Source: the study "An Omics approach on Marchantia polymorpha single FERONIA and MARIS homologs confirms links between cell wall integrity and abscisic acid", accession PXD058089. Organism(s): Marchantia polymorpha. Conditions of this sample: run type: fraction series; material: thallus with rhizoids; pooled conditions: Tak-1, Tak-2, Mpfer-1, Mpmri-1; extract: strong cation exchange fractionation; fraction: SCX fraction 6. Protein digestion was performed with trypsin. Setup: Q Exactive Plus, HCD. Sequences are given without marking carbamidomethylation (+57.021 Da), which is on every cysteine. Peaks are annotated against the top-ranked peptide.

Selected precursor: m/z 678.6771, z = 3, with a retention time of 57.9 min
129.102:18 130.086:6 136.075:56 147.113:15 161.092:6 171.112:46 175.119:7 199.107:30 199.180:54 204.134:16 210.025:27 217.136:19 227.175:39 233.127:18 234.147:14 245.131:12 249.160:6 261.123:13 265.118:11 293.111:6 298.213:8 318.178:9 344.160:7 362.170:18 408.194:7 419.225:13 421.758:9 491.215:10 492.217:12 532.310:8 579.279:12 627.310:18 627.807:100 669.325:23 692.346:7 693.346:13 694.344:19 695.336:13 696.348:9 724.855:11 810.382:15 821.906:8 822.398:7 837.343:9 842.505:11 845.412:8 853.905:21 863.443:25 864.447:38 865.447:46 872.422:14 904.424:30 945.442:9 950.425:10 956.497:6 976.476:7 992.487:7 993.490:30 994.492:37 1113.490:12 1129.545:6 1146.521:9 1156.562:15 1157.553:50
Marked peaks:
- 147.113: y1
- 234.147: y2
- 842.505: y7
- 421.758: y7^2
- 696.348: y12^2
- 724.855: y13^2
- 810.382: y15^2
- 853.905: y16^2
- 904.424: y17^2
- 227.175: b2
- 129.102: y1-H2O
- 130.086: y1-NH3
- 821.906: y16-CH4SO^2
- 872.422: y17-CH4SO^2
- 199.180: a2
First choice: LLTSGNGTGM[Oxidation]EDIRPLESK (prob. 90%)
Calculated monoisotopic mass: 2033.0099 Da
Error: -0.2 ppm
Share of listed intensity explained: 23%
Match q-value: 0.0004
From protein: ZF-HD dimerization-type domain-containing protein (AXG93_669s1030, A0A176WCI8)
Observed mass: 2033.009 Da
Probable co-eluting peptide: MLYIEECANSK [z=2] - b2 245.131, b3 408.194, y4 419.225, y7 837.343, y8 950.425, y9 1113.490